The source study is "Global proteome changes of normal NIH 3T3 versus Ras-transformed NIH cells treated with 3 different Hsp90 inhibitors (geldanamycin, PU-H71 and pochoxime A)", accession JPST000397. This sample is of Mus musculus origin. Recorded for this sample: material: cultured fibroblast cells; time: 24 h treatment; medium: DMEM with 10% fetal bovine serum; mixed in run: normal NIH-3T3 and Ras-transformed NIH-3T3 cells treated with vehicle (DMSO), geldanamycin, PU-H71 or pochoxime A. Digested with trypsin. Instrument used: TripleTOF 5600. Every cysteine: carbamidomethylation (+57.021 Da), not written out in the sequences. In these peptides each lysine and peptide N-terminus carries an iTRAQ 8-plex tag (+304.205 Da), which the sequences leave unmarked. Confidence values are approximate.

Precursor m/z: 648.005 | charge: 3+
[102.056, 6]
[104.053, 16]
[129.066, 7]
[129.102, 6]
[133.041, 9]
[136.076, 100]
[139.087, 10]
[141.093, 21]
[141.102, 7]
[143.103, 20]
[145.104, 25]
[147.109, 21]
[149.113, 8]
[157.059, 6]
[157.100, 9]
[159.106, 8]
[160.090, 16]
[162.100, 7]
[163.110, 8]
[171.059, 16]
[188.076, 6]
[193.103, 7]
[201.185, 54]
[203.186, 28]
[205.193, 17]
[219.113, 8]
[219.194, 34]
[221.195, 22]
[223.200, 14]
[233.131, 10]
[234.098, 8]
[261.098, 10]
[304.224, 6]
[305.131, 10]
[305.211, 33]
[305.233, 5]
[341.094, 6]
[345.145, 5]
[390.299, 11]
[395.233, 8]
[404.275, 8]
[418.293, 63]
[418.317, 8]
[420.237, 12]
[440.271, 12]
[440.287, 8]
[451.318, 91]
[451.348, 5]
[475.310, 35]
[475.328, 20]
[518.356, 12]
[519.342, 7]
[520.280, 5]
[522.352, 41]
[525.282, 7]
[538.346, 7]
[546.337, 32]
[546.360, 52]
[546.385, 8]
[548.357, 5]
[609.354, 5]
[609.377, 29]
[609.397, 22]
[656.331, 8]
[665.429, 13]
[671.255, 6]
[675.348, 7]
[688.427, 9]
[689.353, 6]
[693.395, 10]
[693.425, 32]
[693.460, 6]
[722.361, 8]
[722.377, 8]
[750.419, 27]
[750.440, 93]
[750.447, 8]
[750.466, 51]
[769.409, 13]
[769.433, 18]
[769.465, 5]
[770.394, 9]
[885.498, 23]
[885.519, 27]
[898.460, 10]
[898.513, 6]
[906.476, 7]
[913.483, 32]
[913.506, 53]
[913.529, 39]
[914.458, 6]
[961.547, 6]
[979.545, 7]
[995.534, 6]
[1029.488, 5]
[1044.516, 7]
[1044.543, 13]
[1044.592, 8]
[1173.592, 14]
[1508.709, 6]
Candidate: IGAFGYMECSAK
Assignment confidence: very high, 99%
Other contenders: nothing close
Modified residues: only the fixed ones
Elemental formula: C72[13C]14H136N20[15N]2O24S2
Calculated mass: 1940.9950 Da
Matched intensity: 37%
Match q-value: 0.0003
Source protein: Transforming protein RhoA (Rhoa, Q9QUI0)
Residues: 151-162
Protein's organism: Mus musculus
Precursor neutral mass: 1940.993 Da
Stretches of unproven order: none
Fragment ions:
451.318  y1
522.352  y2
609.397  y3
769.409  y4
898.460  y5
1029.488  y6
418.293  b1
475.310  b2
546.360  b3
693.425  b4
750.447  b5
913.506  b6
1044.543  b7
1173.592  b8
390.299  a1
518.356  a3
665.429  a4
102.056  E immonium
104.053  M immonium
136.076  Y immonium
305.211  cleaved tag